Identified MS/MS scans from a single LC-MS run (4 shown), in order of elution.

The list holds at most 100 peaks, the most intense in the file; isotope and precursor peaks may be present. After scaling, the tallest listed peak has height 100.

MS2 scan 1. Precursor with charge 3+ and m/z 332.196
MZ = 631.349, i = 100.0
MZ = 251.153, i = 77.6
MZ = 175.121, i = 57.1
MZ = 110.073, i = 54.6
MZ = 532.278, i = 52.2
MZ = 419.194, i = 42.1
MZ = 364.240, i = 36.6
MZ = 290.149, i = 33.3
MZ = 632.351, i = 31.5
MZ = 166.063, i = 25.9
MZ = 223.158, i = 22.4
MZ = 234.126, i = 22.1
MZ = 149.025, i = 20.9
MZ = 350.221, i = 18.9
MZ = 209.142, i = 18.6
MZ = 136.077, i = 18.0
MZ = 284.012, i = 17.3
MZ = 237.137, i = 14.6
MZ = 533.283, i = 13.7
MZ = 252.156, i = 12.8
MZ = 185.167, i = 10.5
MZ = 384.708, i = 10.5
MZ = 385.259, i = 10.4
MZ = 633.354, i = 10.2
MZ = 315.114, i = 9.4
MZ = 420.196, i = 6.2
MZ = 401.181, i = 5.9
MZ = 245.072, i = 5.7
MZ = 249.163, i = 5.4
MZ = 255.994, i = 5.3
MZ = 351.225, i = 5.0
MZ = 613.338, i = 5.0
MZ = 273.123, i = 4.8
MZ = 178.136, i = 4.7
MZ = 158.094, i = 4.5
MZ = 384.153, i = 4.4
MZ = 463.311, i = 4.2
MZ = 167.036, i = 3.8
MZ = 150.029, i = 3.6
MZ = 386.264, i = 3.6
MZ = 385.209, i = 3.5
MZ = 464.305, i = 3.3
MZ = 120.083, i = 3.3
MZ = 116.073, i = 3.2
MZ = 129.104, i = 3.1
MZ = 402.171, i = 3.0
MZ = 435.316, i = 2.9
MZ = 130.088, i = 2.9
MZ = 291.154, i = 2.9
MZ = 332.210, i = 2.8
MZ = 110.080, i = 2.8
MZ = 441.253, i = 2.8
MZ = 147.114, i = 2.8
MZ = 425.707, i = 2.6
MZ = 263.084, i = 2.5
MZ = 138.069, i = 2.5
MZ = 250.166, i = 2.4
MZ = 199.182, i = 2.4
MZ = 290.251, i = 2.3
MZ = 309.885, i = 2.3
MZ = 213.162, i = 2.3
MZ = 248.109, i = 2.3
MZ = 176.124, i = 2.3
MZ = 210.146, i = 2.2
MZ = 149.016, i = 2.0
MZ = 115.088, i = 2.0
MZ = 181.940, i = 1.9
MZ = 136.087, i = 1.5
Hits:
* LLHVIEDR (0.99)
Modifications: none
Matched intensity: 76%
Backbone bonds with an ion: 7 of 7
Interpreted peaks:
mz,ion
175.121,y1
290.149,y2
419.194,y3
532.278,y4
631.349,y5
384.708,y6²⁺
441.253,y7²⁺
364.240,b3
463.311,b4
158.094,y1-NH3
273.123,y2-NH3
401.181,y3-H2O
402.171,y3-NH3
613.338,y5-H2O
199.182,a2
435.316,a4
185.167,internal VI-CO
209.142,internal HV-CO
213.162,internal VI
223.158,internal LH-CO
237.137,internal HV
251.153,internal LH
350.221,internal LHV
110.073,immonium H
176.124,y1 isotope
210.146,internal HV-CO isotope
252.156,internal LH isotope
291.154,y2 isotope
351.225,internal LHV isotope
385.209,y6²⁺ isotope
420.196,y3 isotope
533.283,y4 isotope
632.351,y5 isotope
633.354,y5 2nd isotope

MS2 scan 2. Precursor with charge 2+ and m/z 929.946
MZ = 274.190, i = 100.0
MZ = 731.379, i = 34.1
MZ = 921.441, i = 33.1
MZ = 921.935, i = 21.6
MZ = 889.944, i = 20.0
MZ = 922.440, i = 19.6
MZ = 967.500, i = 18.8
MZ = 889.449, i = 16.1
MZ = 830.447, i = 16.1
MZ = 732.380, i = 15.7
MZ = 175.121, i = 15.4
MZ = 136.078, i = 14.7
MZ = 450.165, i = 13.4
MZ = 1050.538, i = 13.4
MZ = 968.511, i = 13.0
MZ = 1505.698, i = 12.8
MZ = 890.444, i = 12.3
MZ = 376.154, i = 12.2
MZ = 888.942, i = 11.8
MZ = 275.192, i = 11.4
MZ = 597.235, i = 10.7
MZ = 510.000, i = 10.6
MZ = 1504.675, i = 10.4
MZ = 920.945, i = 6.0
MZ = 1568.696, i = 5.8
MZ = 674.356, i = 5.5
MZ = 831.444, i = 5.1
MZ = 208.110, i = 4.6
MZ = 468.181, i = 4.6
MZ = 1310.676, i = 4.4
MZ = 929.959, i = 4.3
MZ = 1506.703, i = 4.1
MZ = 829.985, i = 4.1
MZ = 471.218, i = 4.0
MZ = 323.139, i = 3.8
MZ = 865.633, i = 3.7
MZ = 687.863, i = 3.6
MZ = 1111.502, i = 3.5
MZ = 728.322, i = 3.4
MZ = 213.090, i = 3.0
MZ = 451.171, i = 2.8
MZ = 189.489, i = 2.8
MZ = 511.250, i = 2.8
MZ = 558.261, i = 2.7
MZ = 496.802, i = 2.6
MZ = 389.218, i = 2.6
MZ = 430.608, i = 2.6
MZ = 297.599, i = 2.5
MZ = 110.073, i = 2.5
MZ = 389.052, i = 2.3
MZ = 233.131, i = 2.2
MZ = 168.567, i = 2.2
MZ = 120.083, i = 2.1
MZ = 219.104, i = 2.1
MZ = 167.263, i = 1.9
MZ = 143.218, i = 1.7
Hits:
* QPDGSFLM[Oxidation]HVGGEVDVR (0.90)
Modifications: oxidation on M8
Matched intensity: 62%
Backbone bonds with an ion: 7 of 16
Interpreted peaks:
mz,ion
175.121,y1
274.190,y2
389.218,y3
674.356,y6
731.379,y7
830.447,y8
967.500,y9
208.110,b2-H2O
323.139,b3-H2O
468.181,b5-NH3
1111.502,b10-NH3
1568.696,b15-NH3
920.945,precursor-H2O²⁺
921.441,precursor-NH3²⁺
929.959,precursor²⁺
213.090,internal PD
110.073,immonium H
120.083,immonium F
275.192,y2 isotope
732.380,y7 isotope
831.444,y8 isotope
921.935,precursor-NH3²⁺ isotope
922.440,precursor-NH3²⁺ 2nd isotope
968.511,y9 isotope

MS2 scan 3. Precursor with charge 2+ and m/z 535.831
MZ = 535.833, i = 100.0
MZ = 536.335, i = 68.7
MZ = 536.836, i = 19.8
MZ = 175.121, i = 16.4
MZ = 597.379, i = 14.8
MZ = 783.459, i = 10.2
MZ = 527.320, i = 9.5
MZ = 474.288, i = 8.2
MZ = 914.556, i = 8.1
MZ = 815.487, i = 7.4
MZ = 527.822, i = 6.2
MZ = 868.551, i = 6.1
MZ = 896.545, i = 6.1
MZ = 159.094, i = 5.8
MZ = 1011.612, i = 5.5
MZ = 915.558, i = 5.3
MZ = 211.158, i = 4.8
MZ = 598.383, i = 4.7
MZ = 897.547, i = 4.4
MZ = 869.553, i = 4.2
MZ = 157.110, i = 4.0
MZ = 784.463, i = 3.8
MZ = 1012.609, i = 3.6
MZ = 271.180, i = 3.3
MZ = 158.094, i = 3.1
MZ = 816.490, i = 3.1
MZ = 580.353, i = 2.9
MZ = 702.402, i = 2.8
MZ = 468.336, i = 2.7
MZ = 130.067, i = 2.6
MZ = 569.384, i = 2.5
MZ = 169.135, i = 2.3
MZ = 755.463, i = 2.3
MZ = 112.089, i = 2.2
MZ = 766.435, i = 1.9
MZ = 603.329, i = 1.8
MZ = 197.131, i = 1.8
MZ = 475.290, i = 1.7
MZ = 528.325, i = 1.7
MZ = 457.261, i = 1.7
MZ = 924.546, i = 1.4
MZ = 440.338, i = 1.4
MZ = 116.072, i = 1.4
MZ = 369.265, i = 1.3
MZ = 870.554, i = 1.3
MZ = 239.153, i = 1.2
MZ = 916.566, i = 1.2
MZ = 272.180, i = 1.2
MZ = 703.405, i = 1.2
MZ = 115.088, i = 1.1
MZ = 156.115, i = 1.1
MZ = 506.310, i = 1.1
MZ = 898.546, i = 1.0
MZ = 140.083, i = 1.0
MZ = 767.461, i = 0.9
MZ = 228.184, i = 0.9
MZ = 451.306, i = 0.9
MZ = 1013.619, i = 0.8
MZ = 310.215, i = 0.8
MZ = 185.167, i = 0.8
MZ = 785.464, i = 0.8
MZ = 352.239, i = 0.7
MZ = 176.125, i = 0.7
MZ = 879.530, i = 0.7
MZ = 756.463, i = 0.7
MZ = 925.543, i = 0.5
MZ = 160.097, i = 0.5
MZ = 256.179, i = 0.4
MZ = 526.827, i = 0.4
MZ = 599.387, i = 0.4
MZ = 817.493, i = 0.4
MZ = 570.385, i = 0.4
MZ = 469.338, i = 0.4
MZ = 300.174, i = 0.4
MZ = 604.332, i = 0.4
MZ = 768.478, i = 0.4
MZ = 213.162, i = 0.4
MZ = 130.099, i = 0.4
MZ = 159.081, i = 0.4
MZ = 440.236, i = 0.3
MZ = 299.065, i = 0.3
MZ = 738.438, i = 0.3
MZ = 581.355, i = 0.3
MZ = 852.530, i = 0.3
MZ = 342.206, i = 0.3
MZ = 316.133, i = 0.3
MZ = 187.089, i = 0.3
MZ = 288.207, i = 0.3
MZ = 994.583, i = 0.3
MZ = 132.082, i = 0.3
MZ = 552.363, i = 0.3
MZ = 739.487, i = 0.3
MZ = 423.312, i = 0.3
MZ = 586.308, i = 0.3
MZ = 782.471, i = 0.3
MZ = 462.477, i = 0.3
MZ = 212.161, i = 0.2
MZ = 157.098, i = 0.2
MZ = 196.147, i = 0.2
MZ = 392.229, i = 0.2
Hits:
* RVLVEWLR (0.99)
Modifications: none
Matched intensity: 91%
Backbone bonds with an ion: 7 of 7
Interpreted peaks:
mz,ion
175.121,y1
288.207,y2
474.288,y3
603.329,y4
702.402,y5
815.487,y6
914.556,y7
256.179,b2
369.265,b3
468.336,b4
597.379,b5
783.459,b6
392.229,b6²⁺
896.545,b7
157.110,y1-H2O
158.094,y1-NH3
271.180,y2-NH3
457.261,y3-NH3
586.308,y4-NH3
239.153,b2-NH3
352.239,b3-NH3
451.306,b4-NH3
580.353,b5-NH3
766.435,b6-NH3
228.184,a2
440.338,a4
569.384,a5
755.463,a6
868.551,a7
526.827,precursor-H2O²⁺
527.320,precursor-NH3²⁺
535.833,precursor²⁺
185.167,internal VL-CO
213.162,internal VL
272.180,internal WL-CO
300.174,internal WL
316.133,internal EW
342.206,internal LVE
112.089,immonium R-NH3
159.094,immonium W
160.097,immonium W isotope
176.125,y1 isotope
469.338,b4 isotope
475.290,y3 isotope
527.822,precursor-NH3²⁺ isotope
528.325,precursor-NH3²⁺ 2nd isotope
536.335,precursor²⁺ isotope
536.836,precursor²⁺ 2nd isotope
570.385,a5 isotope
581.355,b5-NH3 isotope
598.383,b5 isotope
599.387,b5 2nd isotope
604.332,y4 isotope
703.405,y5 isotope
756.463,a6 isotope
784.463,b6 isotope
785.464,b6 2nd isotope
816.490,y6 isotope
817.493,y6 2nd isotope
869.553,a7 isotope
870.554,a7 2nd isotope
897.547,b7 isotope
898.546,b7 2nd isotope
915.558,y7 isotope
916.566,y7 2nd isotope

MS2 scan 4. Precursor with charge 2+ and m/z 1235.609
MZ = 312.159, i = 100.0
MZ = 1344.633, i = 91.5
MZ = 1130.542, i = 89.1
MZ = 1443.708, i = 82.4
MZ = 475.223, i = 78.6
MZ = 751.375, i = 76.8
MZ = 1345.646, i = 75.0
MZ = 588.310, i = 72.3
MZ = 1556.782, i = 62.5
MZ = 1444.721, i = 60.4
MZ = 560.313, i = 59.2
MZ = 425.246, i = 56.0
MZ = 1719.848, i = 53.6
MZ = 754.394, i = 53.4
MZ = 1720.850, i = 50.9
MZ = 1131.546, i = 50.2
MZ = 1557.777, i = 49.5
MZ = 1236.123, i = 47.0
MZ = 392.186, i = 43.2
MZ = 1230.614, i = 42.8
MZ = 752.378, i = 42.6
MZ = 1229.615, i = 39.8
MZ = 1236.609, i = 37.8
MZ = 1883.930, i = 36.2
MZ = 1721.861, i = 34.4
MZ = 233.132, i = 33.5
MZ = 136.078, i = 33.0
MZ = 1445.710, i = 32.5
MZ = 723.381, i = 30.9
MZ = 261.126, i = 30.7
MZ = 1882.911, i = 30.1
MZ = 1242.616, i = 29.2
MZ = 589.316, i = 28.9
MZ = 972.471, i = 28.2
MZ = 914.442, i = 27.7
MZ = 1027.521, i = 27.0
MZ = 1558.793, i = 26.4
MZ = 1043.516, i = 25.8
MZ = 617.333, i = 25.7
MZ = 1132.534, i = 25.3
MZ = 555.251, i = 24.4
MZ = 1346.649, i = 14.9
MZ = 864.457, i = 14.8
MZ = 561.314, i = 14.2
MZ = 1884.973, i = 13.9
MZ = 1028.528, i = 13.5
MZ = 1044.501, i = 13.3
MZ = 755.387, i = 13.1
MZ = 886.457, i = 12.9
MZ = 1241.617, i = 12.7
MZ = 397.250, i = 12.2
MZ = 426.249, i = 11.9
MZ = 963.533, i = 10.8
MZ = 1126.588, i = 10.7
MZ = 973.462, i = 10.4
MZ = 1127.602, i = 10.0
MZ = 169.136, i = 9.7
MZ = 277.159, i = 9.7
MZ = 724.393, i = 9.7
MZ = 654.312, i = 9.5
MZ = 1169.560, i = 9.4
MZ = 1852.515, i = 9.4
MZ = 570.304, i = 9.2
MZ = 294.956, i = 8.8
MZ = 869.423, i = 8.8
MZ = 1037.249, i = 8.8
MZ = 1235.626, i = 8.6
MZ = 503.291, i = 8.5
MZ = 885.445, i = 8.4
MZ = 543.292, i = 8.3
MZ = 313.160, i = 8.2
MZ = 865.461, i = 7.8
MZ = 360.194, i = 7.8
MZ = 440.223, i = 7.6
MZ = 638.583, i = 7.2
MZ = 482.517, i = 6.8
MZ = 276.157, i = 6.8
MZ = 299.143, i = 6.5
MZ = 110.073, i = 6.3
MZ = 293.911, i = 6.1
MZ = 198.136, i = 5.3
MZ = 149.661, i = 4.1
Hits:
* YPVDLYYLVDVSASMHNNIEK (0.99)
Modifications: none
Matched intensity: 83%
Backbone bonds with an ion: 17 of 20
Interpreted peaks:
mz,ion
276.157,y2
503.291,y4
617.333,y5
754.394,y6
885.445,y7
972.471,y8
1043.516,y9
1130.542,y10
1229.615,y11
1344.633,y12
1443.708,y13
1556.782,y14
1719.848,y15
1882.911,y16
261.126,b2
360.194,b3
475.223,b4
588.310,b5
751.375,b6
914.442,b7
1027.521,b8
1126.588,b9
1241.617,b10
570.304,b5-H2O
233.132,a2
560.313,a5
723.381,a6
277.159,internal LY
312.159,internal PVD
392.186,internal DLY
425.246,internal PVDL
440.223,internal LYY
555.251,internal DLYY
110.073,immonium H
136.078,immonium Y
313.160,internal PVD isotope
426.249,internal PVDL isotope
561.314,a5 isotope
589.316,b5 isotope
752.378,b6 isotope
1028.528,b8 isotope
1127.602,b9 isotope
1131.546,y10 isotope
1230.614,y11 isotope
1345.646,y12 isotope
1346.649,y12 2nd isotope
1444.721,y13 isotope
1557.777,y14 isotope
1558.793,y14 2nd isotope
1720.850,y15 isotope
1721.861,y15 2nd isotope
1883.930,y16 isotope

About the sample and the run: Species: Homo sapiens. The protease here was trypsin. Fragmentation | HCD.